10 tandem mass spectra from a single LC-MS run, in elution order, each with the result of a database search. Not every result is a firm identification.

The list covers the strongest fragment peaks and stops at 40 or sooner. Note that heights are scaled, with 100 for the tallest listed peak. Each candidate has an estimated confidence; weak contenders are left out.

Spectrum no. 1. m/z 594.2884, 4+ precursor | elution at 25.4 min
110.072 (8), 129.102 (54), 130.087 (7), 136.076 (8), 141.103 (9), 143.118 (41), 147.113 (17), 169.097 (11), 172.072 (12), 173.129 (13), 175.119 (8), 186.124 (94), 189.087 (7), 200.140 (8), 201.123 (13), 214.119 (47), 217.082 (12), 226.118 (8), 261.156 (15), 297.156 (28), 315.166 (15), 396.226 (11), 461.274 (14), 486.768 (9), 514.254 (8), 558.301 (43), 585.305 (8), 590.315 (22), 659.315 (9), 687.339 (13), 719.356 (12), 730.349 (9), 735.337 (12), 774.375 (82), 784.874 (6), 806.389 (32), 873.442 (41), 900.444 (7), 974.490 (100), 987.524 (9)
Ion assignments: none
Likeliest peptide: unidentified
Precursor neutral mass: 2373.124 Da

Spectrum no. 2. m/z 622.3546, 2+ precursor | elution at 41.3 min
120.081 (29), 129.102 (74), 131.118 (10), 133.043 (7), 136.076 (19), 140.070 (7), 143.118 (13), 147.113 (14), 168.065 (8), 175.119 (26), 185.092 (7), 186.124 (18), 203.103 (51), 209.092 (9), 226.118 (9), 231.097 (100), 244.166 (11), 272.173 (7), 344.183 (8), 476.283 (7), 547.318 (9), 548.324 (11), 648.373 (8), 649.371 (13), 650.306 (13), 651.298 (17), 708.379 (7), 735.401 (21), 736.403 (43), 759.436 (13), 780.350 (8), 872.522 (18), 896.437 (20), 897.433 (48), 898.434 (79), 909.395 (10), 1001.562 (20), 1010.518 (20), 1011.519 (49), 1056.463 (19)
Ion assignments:
* 175.119 = y1
* 226.118 = b2-NH3
* 759.436 = y6
* 872.522 = y7
* 1001.562 = y8
Likeliest peptide: NKELTLIEQR (uncertain, 40%) / none of these (uncertain, 60%)
Precursor neutral mass: 1242.695 Da

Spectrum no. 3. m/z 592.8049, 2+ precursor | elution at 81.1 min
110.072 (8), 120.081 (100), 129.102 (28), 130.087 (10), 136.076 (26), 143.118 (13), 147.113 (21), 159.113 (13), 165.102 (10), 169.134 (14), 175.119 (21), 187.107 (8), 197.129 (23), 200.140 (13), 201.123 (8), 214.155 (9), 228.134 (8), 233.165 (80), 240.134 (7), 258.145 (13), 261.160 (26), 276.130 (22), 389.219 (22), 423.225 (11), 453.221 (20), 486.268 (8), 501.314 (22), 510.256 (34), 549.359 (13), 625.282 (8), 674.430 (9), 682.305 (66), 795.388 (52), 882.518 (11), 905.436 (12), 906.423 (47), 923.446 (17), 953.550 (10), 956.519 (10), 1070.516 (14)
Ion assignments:
* 120.081 = immonium F
* 129.102 = y1-H2O
* 130.087 = y1-NH3
* 147.113 = y1
* 233.165 = a2
* 258.145 = y2-H2O
* 261.160 = b2
* 389.219 = b3
* 423.225 = y3
* 453.221 = y8-H2O^2+
* 510.256 = y4
* 625.282 = y5
* 682.305 = y6
* 795.388 = y7
* 905.436 = y8-H2O
* 906.423 = y8-NH3
* 923.446 = y8
* 1070.516 = y9
Likeliest peptide: IFQIGDSFEK as its M+1 isotope (secure, 99%)
Elemental formula: C55H82N12O17
Bond coverage: 8 of 9
Taxon: Tenebrio molitor
Precursor neutral mass: 1183.595 Da (M+1 peak)

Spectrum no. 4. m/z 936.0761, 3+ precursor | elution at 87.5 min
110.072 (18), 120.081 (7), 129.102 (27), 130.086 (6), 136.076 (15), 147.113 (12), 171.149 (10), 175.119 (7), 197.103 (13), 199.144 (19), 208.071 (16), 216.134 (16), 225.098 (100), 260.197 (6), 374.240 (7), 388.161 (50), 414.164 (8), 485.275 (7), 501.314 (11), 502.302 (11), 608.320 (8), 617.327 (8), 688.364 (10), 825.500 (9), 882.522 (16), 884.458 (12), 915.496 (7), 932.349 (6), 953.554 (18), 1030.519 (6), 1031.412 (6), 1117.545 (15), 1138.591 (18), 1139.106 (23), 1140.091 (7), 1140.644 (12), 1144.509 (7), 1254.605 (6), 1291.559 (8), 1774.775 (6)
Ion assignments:
* 110.072 = immonium H
* 120.081 = immonium F
* 129.102 = y1-H2O
* 130.086 = y1-NH3
* 136.076 = immonium Y
* 147.113 = y1
* 197.103 = a2
* 225.098 = b2
* 260.197 = y2
* 374.240 = y3
* 388.161 = b3
* 414.164 = int SYY
* 485.275 = y4-NH3
* 502.302 = y4
* 617.327 = y5
* 688.364 = y6
* 915.496 = y8
* 932.349 = b7
* 1030.519 = y9
* 1031.412 = b8
* 1117.545 = y10
* 1254.605 = y11
* 1774.775 = y15
Likeliest peptide: SHYMSYYVFEDEHSDNIADQNLK as its M+1 isotope (secure, 99%)
Elemental formula: C123H173N31O43S
Bond coverage: 14 of 22
Precursor neutral mass: 2805.206 Da (M+1 peak)

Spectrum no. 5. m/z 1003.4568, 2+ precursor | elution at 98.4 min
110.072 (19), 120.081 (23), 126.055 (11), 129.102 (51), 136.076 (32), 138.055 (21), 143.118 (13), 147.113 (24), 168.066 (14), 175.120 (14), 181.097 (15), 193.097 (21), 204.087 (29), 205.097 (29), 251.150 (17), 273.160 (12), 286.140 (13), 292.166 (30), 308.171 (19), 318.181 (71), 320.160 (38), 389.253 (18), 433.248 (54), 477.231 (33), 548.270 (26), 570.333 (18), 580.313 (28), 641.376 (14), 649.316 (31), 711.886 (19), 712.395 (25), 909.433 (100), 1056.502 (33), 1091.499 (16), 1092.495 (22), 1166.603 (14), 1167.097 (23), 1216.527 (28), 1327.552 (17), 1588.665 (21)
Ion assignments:
* 120.081 = immonium F
* 129.102 = y1-H2O
* 136.076 = immonium Y
* 147.113 = y1
* 205.097 = b2
* 318.181 = b3
* 477.231 = y4
* 548.270 = y5
* 649.316 = y6
* 909.433 = y8
* 1056.502 = y9
* 1216.527 = y10
* 1327.552 = y11-NH3
* 1588.665 = y13
Likeliest peptide: FGLVDEQC(cam)FPYTASNEK as its M+1 isotope (secure, 99%)
Elemental formula: C89H129N21O30S
Bond coverage: 10 of 16
Precursor neutral mass: 2004.899 Da (M+1 peak)

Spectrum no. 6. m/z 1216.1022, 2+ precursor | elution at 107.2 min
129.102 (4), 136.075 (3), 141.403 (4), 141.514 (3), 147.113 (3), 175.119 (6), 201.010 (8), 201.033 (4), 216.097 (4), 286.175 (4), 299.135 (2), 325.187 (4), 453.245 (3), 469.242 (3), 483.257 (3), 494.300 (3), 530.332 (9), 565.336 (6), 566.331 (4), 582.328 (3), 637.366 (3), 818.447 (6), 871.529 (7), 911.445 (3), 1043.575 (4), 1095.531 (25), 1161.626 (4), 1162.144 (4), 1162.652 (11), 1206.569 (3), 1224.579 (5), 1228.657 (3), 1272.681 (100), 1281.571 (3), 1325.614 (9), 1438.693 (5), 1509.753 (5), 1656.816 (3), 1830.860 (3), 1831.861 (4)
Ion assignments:
* 129.102 = y1-H2O
* 147.113 = y1
* 286.175 = b3
* 483.257 = b5-H2O
* 494.300 = y4
* 565.336 = y5
* 582.328 = b6-H2O
* 911.445 = y9
* 1095.531 = y11
* 1206.569 = y12-H2O
* 1224.579 = y12
* 1325.614 = y13
* 1438.693 = y14
* 1509.753 = y15
* 1656.816 = y16
* 1830.860 = y18
* 1831.861 = y18 isotope
Likeliest peptide: LATNTVSSFALTEPSSGSDAFSLK as its M+1 isotope (secure, 99%)
Elemental formula: C106H168N26O39
Bond coverage: 12 of 23
Taxon: Tenebrio molitor
Precursor neutral mass: 2430.190 Da (M+1 peak)

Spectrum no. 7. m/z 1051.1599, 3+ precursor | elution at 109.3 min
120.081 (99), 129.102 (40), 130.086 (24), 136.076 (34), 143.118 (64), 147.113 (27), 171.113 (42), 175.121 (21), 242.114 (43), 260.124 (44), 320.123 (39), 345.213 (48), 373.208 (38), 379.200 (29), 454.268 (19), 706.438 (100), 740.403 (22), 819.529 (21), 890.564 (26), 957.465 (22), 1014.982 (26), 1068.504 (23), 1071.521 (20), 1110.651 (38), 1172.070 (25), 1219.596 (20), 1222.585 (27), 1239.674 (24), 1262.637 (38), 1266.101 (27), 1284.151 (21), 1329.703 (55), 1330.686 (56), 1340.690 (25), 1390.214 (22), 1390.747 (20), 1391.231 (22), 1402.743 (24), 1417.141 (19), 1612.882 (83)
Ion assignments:
* 120.081 = immonium F
* 129.102 = y1-H2O
* 130.086 = y1-NH3
* 143.118 = a2
* 147.113 = y1
* 171.113 = b2
* 320.123 = int FGD
* 379.200 = y3
* 740.403 = y6
* 957.465 = y17^2+
* 1014.982 = y18^2+
* 1071.521 = y19^2+
* 1172.070 = y21^2+
* 1222.585 = y22^2+
* 1266.101 = y23^2+
Likeliest peptide: AVFGDESTSNLDSTLDASRDNVDFTITMK as its M+2 isotope (probable, 90%)
Elemental formula: C132H209N35O52S
Bond coverage: 10 of 28
Taxon: Tenebrio molitor
Precursor neutral mass: 3150.458 Da (M+2 peak)

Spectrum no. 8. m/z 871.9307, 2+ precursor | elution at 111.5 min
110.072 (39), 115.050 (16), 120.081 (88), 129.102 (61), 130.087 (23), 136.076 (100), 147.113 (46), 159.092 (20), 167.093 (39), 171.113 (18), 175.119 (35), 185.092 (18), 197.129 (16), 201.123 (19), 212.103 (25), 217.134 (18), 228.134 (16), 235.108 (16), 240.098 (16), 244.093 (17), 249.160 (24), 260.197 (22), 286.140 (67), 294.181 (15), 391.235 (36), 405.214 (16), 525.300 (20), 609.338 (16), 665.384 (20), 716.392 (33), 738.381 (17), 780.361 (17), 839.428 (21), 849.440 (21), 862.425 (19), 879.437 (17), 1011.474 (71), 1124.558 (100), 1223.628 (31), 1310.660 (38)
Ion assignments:
* 120.081 = immonium F
* 171.113 = b2
* 175.119 = y1
* 286.140 = b3
* 609.338 = y5
* 738.381 = y6
* 839.428 = y7
* 1011.474 = y8
* 1124.558 = y9
* 1223.628 = y10
* 1310.660 = y11
Likeliest peptide: LGDFSVID(cam)TEFSSIR (favoured, 75%) / none of these (outside chance, 25%)
Precursor neutral mass: 1741.847 Da

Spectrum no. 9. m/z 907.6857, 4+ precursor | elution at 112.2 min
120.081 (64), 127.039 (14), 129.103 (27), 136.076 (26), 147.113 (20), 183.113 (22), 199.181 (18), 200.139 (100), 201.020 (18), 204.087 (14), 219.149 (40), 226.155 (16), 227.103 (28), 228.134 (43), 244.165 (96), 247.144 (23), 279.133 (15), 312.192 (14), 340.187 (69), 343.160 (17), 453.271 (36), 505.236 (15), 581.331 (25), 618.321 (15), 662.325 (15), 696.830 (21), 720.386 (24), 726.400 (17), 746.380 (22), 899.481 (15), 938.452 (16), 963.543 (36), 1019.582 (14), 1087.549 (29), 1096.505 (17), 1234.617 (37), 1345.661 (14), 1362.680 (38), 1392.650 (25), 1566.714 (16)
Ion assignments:
* 120.081 = immonium F
* 129.103 = y1-H2O
* 147.113 = y1
* 200.139 = a2
* 226.155 = y2-H2O
* 228.134 = b2
* 244.165 = y2
* 343.160 = b3
* 662.325 = b12^2+
* 720.386 = int PQHMLI
* 963.543 = y8
* 1566.714 = y13-NH3
Likeliest peptide: NLDLNRPQGGEELAQFNFC(cam)GC(cam)GWPQHMLIPK as its M+1 isotope (uncertain, 55%) / none of these (uncertain, 45%)
Precursor neutral mass: 3626.714 Da (M+1 peak)

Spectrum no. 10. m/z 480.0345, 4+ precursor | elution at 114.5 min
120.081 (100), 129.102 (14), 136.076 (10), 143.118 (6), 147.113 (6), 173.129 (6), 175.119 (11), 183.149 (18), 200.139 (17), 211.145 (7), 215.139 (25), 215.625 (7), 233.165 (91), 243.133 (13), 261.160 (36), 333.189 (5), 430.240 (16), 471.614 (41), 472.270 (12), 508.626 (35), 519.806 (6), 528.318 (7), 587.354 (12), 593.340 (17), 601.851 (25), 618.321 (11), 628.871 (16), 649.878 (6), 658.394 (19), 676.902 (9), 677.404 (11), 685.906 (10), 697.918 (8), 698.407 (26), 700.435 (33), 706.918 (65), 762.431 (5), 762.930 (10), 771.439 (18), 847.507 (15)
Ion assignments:
* 120.081 = immonium F
* 175.119 = y1
* 183.149 = int PI-CO
* 211.145 = int PI
* 215.139 = int IE-CO
* 233.165 = a2
* 243.133 = int IE
* 261.160 = b2
* 471.614 = y11^3+
* 519.806 = y8-NH3^2+
* 528.318 = y8^2+
* 593.340 = y9-NH3^2+
* 601.851 = y9^2+
* 649.878 = y10-NH3^2+
* 658.394 = y10^2+
* 698.407 = y11-NH3^2+
* 706.918 = y11^2+
* 762.431 = y12-H2O^2+
* 762.930 = y12-NH3^2+
* 771.439 = y12^2+
Likeliest peptide: LFIEPIFNLFRPRPR as its M+2 isotope (secure, 99%)
Elemental formula: C93H143N25O19
Bond coverage: 7 of 14
Taxon: Tenebrio molitor
Precursor neutral mass: 1916.109 Da (M+2 peak)

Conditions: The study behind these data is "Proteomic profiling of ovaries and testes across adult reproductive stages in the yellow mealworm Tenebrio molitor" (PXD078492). Sample source (organism): Tenebrio molitor. The sample: material: ovary; time: 1 days post-eclosion. Proteolysis: trypsin. Spectra from Q Exactive HF, fragmentation method HCD.